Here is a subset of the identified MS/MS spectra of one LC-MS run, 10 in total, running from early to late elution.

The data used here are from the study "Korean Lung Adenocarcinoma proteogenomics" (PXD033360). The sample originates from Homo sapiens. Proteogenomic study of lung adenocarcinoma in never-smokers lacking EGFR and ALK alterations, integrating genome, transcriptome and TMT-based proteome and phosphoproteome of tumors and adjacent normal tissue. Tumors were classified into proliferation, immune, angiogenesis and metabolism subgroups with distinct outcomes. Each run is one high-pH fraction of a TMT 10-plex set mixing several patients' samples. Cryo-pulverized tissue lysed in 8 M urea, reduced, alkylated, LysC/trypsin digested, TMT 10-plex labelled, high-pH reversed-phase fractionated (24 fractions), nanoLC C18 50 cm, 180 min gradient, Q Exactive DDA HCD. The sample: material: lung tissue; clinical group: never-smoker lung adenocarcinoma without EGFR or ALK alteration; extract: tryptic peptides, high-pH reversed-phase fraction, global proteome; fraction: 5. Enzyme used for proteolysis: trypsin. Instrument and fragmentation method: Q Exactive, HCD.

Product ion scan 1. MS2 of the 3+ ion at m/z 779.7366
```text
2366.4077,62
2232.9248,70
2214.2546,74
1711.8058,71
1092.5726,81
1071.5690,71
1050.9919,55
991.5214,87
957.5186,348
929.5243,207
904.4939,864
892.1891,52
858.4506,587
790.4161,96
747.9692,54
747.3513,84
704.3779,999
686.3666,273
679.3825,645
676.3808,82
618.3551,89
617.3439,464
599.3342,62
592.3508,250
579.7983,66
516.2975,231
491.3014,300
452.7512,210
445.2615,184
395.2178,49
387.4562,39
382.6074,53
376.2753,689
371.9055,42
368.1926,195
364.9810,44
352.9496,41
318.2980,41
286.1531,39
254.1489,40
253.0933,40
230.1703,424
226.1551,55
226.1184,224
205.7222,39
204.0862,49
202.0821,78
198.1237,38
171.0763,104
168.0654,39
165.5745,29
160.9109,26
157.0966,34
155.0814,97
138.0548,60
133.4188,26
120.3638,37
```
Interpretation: [TMT6plex]-TNATSPGVNSSTSPQSTDK[TMT6plex] - 99%
Organism: Homo sapiens
Stretches of unproven order: T1-N2, P6-G7, P14-Q15
Matched peaks:
m/z 155.0814: internal PG
m/z 157.0966: internal GV
m/z 198.1237: internal PQ-28
m/z 202.0821: internal NS
m/z 226.1184: internal PQ
m/z 230.1703: intact tag
m/z 254.1489: internal PGV
m/z 368.1926: internal PGVN
m/z 376.2753: y1
m/z 395.2178: y5-18^2
m/z 445.2615: b2
m/z 452.7512: y6^2
m/z 491.3014: y2
m/z 516.2975: b3
m/z 592.3508: y3
m/z 599.3342: b4-18
m/z 617.3439: b4
m/z 676.3808: a5
m/z 679.3825: y4
m/z 686.3666: b5-18
m/z 704.3779: b5
m/z 790.4161: y5-17
m/z 858.4506: b7
m/z 904.4939: y6
m/z 929.5243: a8
m/z 957.5186: b8
m/z 991.5214: y7
m/z 1071.5690: b9
m/z 1092.5726: y8

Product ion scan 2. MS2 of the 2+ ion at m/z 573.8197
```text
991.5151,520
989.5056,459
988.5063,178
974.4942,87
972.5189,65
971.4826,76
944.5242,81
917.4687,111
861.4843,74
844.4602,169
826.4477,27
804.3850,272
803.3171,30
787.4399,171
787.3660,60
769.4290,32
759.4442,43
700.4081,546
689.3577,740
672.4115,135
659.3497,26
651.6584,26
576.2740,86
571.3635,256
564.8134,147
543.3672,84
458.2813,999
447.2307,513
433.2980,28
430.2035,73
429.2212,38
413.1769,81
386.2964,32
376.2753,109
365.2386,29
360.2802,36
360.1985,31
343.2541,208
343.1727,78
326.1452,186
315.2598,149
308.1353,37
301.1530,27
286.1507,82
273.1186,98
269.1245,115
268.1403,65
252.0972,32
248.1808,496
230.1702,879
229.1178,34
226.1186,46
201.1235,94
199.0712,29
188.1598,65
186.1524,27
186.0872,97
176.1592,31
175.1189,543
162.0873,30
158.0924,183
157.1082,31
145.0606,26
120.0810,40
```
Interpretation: [TMT6plex]-IDIESGQR - 99%
Organism: Homo sapiens
Stretches of unproven order: none
Matched peaks:
m/z 145.0606: internal SG
m/z 157.1082: y1-18
m/z 158.0924: y1-17
m/z 175.1189: y1
m/z 186.0872: internal GQ
m/z 201.1235: internal DI-28
m/z 229.1178: internal DI
m/z 230.1702: intact tag
m/z 273.1186: internal SGQ
m/z 286.1507: y2-17
m/z 315.2598: a1
m/z 343.1727: y3-17
m/z 343.2541: b1
m/z 360.1985: y3
m/z 429.2212: y4-18
m/z 430.2035: y4-17
m/z 447.2307: y4
m/z 458.2813: b2
m/z 543.3672: a3
m/z 564.8134: precursor-18^2
m/z 571.3635: b3
m/z 576.2740: y5
m/z 672.4115: a4
m/z 689.3577: y6
m/z 700.4081: b4
m/z 759.4442: a5
m/z 769.4290: b5-18
m/z 787.4399: b5
m/z 804.3850: y7
m/z 826.4477: b6-18
m/z 844.4602: b6
m/z 944.5242: a7
m/z 972.5189: b7

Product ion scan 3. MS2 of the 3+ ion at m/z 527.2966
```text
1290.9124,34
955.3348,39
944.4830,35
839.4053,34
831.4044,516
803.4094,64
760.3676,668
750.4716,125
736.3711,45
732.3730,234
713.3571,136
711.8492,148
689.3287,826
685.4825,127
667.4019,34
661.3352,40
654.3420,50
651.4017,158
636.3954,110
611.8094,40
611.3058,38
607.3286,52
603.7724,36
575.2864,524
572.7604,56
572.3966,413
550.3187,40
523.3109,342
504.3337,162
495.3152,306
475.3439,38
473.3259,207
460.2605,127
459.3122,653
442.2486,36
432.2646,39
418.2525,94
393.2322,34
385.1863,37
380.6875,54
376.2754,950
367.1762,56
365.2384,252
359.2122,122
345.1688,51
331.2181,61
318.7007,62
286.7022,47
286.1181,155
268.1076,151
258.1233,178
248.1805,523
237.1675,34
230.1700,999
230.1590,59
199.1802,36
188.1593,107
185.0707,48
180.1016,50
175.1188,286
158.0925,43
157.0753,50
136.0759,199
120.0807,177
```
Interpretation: [TMT6plex]-ETDNAAIIM[Oxidation]K[TMT6plex] - 99%
Organism: Homo sapiens
Stretches of unproven order: none
Matched peaks:
m/z 230.1700: intact tag
m/z 286.7022: y3-64^2
m/z 318.7007: y3^2
m/z 331.2181: a1
m/z 359.2122: b1
m/z 376.2754: y1
m/z 432.2646: a2
m/z 442.2486: b2-18
m/z 459.3122: y2-64
m/z 460.2605: b2
m/z 523.3109: y2
m/z 572.3966: y3-64
m/z 575.2864: b3
m/z 636.3954: y3
m/z 661.3352: a4
m/z 685.4825: y4-64
m/z 689.3287: b4
m/z 732.3730: a5
m/z 760.3676: b5
m/z 803.4094: a6
m/z 831.4044: b6
m/z 944.4830: b7

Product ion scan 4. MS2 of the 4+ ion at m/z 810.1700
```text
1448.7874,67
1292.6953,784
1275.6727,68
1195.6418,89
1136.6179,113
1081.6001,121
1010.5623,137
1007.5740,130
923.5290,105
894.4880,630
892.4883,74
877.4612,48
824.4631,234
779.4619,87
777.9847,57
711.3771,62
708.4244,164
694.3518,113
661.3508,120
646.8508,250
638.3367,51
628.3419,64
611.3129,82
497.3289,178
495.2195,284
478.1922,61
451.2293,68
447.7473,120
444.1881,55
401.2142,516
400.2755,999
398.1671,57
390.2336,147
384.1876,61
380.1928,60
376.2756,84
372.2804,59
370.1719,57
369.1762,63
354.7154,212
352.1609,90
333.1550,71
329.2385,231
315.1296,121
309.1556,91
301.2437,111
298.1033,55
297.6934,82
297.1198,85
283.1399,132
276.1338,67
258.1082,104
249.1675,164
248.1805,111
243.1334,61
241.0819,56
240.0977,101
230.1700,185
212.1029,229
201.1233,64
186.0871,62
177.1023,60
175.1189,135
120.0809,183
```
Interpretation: [TMT6plex]-VAPPNADLEQGFQEGVPNASVIM[Oxidation]QVPER - 90%
Organism: Homo sapiens
Stretches of unproven order: P4-N5, Q10-M23, Q24-V25, P26-E27
Matched peaks:
m/z 120.0809: immonium F
m/z 175.1189: y1
m/z 186.0871: internal NA
m/z 212.1029: internal PN
m/z 230.1700: intact tag
m/z 240.0977: internal EQ-18
m/z 243.1334: internal LE
m/z 258.1082: internal EQ
m/z 276.1338: internal FQ
m/z 283.1399: internal PNA
m/z 297.1198: internal EQG-18
m/z 301.2437: a1
m/z 309.1556: internal PPN
m/z 315.1296: internal EQG
m/z 329.2385: b1
m/z 333.1550: internal QGF
m/z 370.1719: internal PNAS
m/z 372.2804: a2
m/z 380.1928: internal APPN
m/z 384.1876: y3-17
m/z 398.1671: internal PNAD
m/z 400.2755: b2
m/z 401.2142: y3
m/z 495.2195: internal PPNAD
m/z 497.3289: b3
m/z 611.3129: y5-17
m/z 628.3419: y5
m/z 708.4244: b5
m/z 711.3771: y6-64
m/z 779.4619: b6
m/z 824.4631: y7-64
m/z 877.4612: b7-17
m/z 894.4880: b7
m/z 923.5290: y8-64
m/z 1007.5740: b8
m/z 1010.5623: y9-64
m/z 1081.6001: y10-64
m/z 1136.6179: b9
m/z 1195.6418: y11-64
m/z 1292.6953: y12-64
m/z 1448.7874: y14-64

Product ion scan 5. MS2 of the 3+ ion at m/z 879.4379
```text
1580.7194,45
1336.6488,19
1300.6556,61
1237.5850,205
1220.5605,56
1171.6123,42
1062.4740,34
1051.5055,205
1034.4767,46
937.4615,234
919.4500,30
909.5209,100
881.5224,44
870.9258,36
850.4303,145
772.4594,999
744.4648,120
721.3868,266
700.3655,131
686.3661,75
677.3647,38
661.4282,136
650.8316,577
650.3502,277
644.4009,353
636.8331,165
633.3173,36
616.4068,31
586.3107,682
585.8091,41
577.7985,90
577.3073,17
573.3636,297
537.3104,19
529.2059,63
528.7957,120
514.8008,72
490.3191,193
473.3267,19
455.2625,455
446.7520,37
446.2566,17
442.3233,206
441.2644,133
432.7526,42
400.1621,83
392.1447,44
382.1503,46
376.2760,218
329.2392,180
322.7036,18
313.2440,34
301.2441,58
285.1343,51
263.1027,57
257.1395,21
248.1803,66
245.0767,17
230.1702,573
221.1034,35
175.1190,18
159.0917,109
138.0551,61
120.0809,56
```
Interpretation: [TMT6plex]-VLMAQHFDEVWNSEAC[Carbamidomethyl]NK[TMT6plex] - 99%
Organism: Homo sapiens
Stretches of unproven order: none
Matched peaks:
m/z 120.0809: immonium F
m/z 159.0917: immonium W
m/z 230.1702: intact tag
m/z 245.0767: internal DE
m/z 257.1395: internal HF-28
m/z 263.1027: internal FD
m/z 285.1343: internal HF
m/z 301.2441: a1
m/z 329.2392: b1
m/z 376.2760: y1
m/z 392.1447: internal FDE
m/z 400.1621: internal HFD
m/z 442.3233: b2
m/z 446.2566: b6-18^2
m/z 446.7520: b6-17^2
m/z 455.2625: b6^2
m/z 490.3191: y2
m/z 528.7957: b7^2
m/z 529.2059: internal HFDE
m/z 573.3636: b3
m/z 577.3073: b8-18^2
m/z 577.7985: b8-17^2
m/z 586.3107: b8^2
m/z 616.4068: a4
m/z 633.3173: y3-17
m/z 644.4009: b4
m/z 650.3502: y3
m/z 650.8316: b9^2
m/z 700.3655: b10^2
m/z 721.3868: y4
m/z 744.4648: a5
m/z 772.4594: b5
m/z 850.4303: y5
m/z 881.5224: a6
m/z 909.5209: b6
m/z 919.4500: y6-18
m/z 937.4615: y6
m/z 1034.4767: y7-17
m/z 1051.5055: y7
m/z 1171.6123: b8
m/z 1220.5605: y8-17
m/z 1237.5850: y8
m/z 1300.6556: b9
m/z 1336.6488: y9
m/z 1580.7194: y11

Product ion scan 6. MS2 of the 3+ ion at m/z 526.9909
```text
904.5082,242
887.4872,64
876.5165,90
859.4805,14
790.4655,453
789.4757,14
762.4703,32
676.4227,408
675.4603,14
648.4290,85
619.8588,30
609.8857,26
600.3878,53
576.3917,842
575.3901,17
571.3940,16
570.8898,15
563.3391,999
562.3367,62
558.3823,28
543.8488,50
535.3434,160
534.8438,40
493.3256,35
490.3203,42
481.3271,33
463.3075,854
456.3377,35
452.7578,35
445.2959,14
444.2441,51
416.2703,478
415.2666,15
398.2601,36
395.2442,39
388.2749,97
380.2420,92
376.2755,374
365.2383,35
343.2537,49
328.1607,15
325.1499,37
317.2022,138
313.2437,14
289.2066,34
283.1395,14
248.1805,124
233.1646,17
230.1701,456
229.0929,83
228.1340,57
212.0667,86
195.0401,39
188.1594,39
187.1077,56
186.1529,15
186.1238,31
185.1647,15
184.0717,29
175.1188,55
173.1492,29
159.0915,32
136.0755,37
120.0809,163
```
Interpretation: [TMT6plex]-SVFINNVLSK[TMT6plex] - 99%
Organism: Homo sapiens
Stretches of unproven order: none
Matched peaks:
m/z 120.0809: immonium F
m/z 228.1340: internal IN
m/z 229.0929: internal NN
m/z 230.1701: intact tag
m/z 289.2066: a1
m/z 317.2022: b1
m/z 328.1607: internal NNV
m/z 376.2755: y1
m/z 388.2749: a2
m/z 398.2601: b2-18
m/z 416.2703: b2
m/z 445.2959: y2-18
m/z 463.3075: y2
m/z 535.3434: a3
m/z 558.3823: y3-18
m/z 563.3391: b3
m/z 576.3917: y3
m/z 648.4290: a4
m/z 675.4603: y4
m/z 676.4227: b4
m/z 762.4703: a5
m/z 790.4655: b5
m/z 876.5165: a6
m/z 887.4872: b6-17
m/z 904.5082: b6

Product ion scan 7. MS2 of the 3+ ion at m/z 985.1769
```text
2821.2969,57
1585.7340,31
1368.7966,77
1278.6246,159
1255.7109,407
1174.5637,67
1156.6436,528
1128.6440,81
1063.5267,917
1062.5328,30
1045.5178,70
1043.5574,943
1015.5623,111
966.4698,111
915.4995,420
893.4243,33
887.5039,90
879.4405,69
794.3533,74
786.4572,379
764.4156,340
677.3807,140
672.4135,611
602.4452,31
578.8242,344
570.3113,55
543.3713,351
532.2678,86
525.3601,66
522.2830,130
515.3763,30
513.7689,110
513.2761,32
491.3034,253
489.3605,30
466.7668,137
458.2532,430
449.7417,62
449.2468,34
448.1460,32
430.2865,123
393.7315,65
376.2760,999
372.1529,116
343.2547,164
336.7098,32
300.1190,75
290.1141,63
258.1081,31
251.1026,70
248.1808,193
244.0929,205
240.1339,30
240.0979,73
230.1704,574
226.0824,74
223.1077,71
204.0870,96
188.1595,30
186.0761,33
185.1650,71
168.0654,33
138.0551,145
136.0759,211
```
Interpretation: [TMT6plex]-ISIENEQLVIGSYSQPSDSWDK[TMT6plex] - 99%
Organism: Homo sapiens
Stretches of unproven order: G11-Y13, S14-Q15
Matched peaks:
m/z 136.0759: immonium Y
m/z 223.1077: internal SY-28
m/z 226.0824: internal EN-18
m/z 230.1704: intact tag
m/z 240.0979: internal EQ-18
m/z 244.0929: internal EN
m/z 251.1026: internal SY
m/z 258.1081: internal EQ
m/z 300.1190: internal PSD
m/z 343.2547: b1
m/z 372.1529: internal NEQ
m/z 376.2760: y1
m/z 430.2865: b2
m/z 491.3034: y2
m/z 515.3763: a3
m/z 525.3601: b3-18
m/z 532.2678: y7^2
m/z 543.3713: b3
m/z 672.4135: b4
m/z 677.3807: y3
m/z 764.4156: y4
m/z 786.4572: b5
m/z 879.4405: y5
m/z 887.5039: a6
m/z 915.4995: b6
m/z 966.4698: y6
m/z 1015.5623: a7
m/z 1043.5574: b7
m/z 1045.5178: y7-18
m/z 1063.5267: y7
m/z 1128.6440: a8
m/z 1156.6436: b8
m/z 1174.5637: y8-17
m/z 1255.7109: b9
m/z 1278.6246: y9
m/z 1368.7966: b10
m/z 1585.7340: y12

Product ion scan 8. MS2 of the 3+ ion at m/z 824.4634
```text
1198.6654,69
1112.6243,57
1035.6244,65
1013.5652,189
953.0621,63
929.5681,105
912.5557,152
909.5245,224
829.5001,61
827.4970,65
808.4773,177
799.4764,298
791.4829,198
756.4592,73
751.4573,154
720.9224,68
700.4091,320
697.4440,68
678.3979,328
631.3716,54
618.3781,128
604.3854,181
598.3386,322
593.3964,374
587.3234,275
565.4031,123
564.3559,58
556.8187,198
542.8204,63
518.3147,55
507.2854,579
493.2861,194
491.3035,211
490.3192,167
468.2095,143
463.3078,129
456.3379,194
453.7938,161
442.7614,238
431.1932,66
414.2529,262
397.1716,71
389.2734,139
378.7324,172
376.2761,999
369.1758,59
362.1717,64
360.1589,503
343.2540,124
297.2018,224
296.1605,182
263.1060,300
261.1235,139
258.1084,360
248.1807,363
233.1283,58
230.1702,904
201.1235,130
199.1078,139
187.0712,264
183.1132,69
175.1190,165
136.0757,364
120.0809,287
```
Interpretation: [TMT6plex]-LLHYAGEVTYSVTGFLDK[TMT6plex] - 90%
Organism: Homo sapiens
Stretches of unproven order: T9-V12
Matched peaks:
m/z 120.0809: immonium F
m/z 136.0757: immonium Y
m/z 183.1132: internal VT-18
m/z 187.0712: internal GE
m/z 201.1235: internal VT
m/z 230.1702: intact tag
m/z 258.1084: internal AGE
m/z 297.2018: b3^2
m/z 343.2540: b1
m/z 376.2761: y1
m/z 378.7324: b4^2
m/z 414.2529: b5^2
m/z 442.7614: b6^2
m/z 456.3379: b2
m/z 491.3035: y2
m/z 507.2854: b7^2
m/z 556.8187: b8^2
m/z 565.4031: a3
m/z 593.3964: b3
m/z 598.3386: b9-18^2
m/z 604.3854: y3
m/z 751.4573: y4
m/z 756.4592: b4
m/z 808.4773: y5
m/z 827.4970: b5
m/z 909.5245: y6
m/z 1013.5652: b7
m/z 1112.6243: b8

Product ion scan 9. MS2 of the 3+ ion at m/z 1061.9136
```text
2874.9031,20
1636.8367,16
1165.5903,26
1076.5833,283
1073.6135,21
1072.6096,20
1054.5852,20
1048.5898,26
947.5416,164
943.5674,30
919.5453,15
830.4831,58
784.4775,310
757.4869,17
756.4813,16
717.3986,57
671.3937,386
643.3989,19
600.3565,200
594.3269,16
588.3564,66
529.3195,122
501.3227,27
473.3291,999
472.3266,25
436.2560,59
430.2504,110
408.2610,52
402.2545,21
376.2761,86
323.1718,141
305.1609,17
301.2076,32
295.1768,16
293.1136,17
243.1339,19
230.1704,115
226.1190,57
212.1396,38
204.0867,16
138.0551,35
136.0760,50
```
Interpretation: [TMT6plex]-AEVAAIYEPPQIGTQNSLELLEDPK[TMT6plex] - 99%
Organism: Homo sapiens
Stretches of unproven order: P9-L18
Matched peaks:
m/z 136.0760: immonium Y
m/z 226.1190: internal PQ
m/z 230.1704: intact tag
m/z 243.1339: internal LE
m/z 293.1136: internal YE
m/z 301.2076: b1
m/z 323.1718: internal PPQ
m/z 376.2761: y1
m/z 402.2545: a2
m/z 430.2504: b2
m/z 436.2560: internal PPQI
m/z 473.3291: y2
m/z 501.3227: a3
m/z 529.3195: b3
m/z 588.3564: y3
m/z 594.3269: internal PPQIGT
m/z 600.3565: b4
m/z 643.3989: a5
m/z 671.3937: b5
m/z 717.3986: y4
m/z 756.4813: a6
m/z 784.4775: b6
m/z 830.4831: y5
m/z 919.5453: a7
m/z 943.5674: y6
m/z 947.5416: b7
m/z 1048.5898: a8
m/z 1054.5852: y17^2
m/z 1072.6096: y7
m/z 1073.6135: y7 iso1
m/z 1076.5833: b8

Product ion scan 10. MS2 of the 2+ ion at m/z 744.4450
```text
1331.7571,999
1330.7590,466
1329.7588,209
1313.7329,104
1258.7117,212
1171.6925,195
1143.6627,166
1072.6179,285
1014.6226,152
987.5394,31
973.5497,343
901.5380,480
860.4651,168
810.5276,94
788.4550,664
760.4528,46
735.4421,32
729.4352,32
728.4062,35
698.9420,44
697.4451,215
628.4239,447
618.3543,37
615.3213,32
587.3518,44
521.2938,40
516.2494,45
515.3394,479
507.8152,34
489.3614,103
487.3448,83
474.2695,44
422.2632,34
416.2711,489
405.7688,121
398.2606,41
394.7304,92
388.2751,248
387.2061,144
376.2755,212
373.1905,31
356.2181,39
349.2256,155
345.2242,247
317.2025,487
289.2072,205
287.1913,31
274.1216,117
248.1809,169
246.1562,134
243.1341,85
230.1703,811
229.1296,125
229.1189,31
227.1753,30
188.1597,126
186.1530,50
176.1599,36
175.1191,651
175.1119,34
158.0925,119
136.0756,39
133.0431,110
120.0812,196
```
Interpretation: [TMT6plex]-SVVLC[Carbamidomethyl]LLEVAR - 99%
Organism: Homo sapiens
Stretches of unproven order: none
Matched peaks:
m/z 133.0431: immonium C(cam)
m/z 158.0925: y1-17
m/z 175.1191: y1
m/z 227.1753: internal LL
m/z 229.1189: internal EV
m/z 229.1296: y2-17
m/z 230.1703: intact tag
m/z 243.1341: internal LE
m/z 246.1562: y2
m/z 274.1216: internal LC[Carbamidomethyl]
m/z 289.2072: a1
m/z 317.2025: b1
m/z 345.2242: y3
m/z 356.2181: internal LLE
m/z 373.1905: internal VLC[Carbamidomethyl]
m/z 387.2061: internal LC[Carbamidomethyl]L
m/z 388.2751: a2
m/z 398.2606: b2-18
m/z 416.2711: b2
m/z 474.2695: y4
m/z 487.3448: a3
m/z 515.3394: b3
m/z 516.2494: internal C[Carbamidomethyl]LLE
m/z 587.3518: y5
m/z 628.4239: b4
m/z 735.4421: precursor-18^2
m/z 788.4550: b5
m/z 860.4651: y7
m/z 901.5380: b6
m/z 973.5497: y8
m/z 1014.6226: b7
m/z 1072.6179: y9
m/z 1143.6627: b8
m/z 1171.6925: y10